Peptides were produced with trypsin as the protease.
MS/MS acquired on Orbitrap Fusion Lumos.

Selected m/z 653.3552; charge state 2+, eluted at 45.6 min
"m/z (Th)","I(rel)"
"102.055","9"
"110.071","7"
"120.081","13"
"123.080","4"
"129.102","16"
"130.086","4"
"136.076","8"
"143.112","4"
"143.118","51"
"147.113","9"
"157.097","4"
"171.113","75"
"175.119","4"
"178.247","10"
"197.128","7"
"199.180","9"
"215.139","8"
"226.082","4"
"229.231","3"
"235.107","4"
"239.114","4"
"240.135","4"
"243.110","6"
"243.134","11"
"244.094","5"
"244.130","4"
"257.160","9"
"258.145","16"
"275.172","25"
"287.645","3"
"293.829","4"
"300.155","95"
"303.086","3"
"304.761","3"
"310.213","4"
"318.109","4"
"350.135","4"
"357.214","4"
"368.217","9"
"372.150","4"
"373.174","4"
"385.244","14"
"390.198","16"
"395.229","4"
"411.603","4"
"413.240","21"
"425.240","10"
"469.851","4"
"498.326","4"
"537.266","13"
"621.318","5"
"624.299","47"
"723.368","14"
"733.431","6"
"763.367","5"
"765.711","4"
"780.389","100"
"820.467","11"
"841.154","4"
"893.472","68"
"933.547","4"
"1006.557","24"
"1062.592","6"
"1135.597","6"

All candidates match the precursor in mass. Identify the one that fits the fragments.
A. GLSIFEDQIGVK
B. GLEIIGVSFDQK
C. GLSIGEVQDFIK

B - GLEIIGVSFDQK. Per candidate, the matched b and y ions number 4 for A, 13 for B and 4 for C.

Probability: 99%
Assignments: Imm-E 102.055 | Imm-F 120.081 | y1-H2O 129.102 | y1-NH3 130.086 | a2 143.118 | y1 147.113 | GV internal 157.097 | b2 171.113 | LE-CO internal 215.139 | SF internal 235.107 | LE internal 243.134 | DQ internal 244.094 | GVS internal 244.130 | y2-H2O 257.160 | y2-NH3 258.145 | y2 275.172 | b3 300.155 | SFD internal 350.135 | IGVS internal 357.214 | y3-NH3 373.174 | a4 385.244 | y3 390.198 | b4-H2O 395.229 | b4 413.240 | y4 537.266 | y5 624.299 | y6 723.368 | y7-NH3 763.367 | y7 780.389 | y8 893.472 | y9 1006.557 | y10 1135.597
Further peaks fit a co-eluting peptide: NQELSALFNIR (2+), giving y1 175.119 | b2 243.110 | b3 372.150 | y6 733.431 | y7 820.467 | y8 933.547 | y9 1062.592